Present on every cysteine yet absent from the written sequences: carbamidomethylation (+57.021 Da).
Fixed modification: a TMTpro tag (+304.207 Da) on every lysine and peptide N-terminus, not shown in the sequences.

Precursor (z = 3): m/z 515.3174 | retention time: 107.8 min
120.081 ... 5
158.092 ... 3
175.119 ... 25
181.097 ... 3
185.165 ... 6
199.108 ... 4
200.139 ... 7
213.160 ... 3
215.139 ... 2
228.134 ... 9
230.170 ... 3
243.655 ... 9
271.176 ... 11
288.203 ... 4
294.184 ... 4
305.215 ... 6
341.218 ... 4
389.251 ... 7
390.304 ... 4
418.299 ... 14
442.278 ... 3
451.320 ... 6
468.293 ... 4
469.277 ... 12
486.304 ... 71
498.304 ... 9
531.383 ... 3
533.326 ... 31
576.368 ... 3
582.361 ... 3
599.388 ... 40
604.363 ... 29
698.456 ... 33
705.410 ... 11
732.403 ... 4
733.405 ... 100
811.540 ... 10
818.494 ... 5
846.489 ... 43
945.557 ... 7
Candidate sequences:
#1 IDAELVLPTIR (confidence 0.99)
Modifications: only the fixed ones
Formula: C64[13C]7H123N15[15N]2O20
Monoisotopic mass: 1542.9306 Da
Precursor mass error: -0.1 ppm
Cleavages seen: 10 of 10
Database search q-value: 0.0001
Protein: DNA topoisomerase 3-beta-1 (Top3b, Q9Z321)
Position in protein: 551-561
Taxon: Mus musculus
Measured neutral mass: 1542.930 Da
Residues the ladder does not order: none
Peak annotations:
b_4 733.405
y_4 486.304
b_5 846.489
y_5 599.388
y_6 698.456
b_2 533.326
b_3 604.363
y_1 175.119
b_1 418.299
y_4-NH3 469.277
a_4 705.410
y_2-NH3 271.176
y_7 811.540
y_4(2+) 243.655
y_3 389.251
b_6 945.557
intact tag 305.215
internal-LV-CO 185.165
a_5 818.494
y_4-H2O 468.293
internal-PT 199.108
a_1 390.304
y_2 288.203
y_6-NH3(2+) 341.218
y_1-NH3 158.092
y_5-NH3 582.361
internal-PT-H2O 181.097
internal-LV 213.160
a_3 576.368
internal-TI 215.139

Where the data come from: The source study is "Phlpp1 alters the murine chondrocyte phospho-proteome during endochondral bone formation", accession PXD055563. The sample was prepared from Mus musculus. Sample details: material: chondrocytes; extract: total protein (unenriched); fraction: 07. Protease for the digest: trypsin. For these measurements the instrument was Orbitrap Fusion Lumos.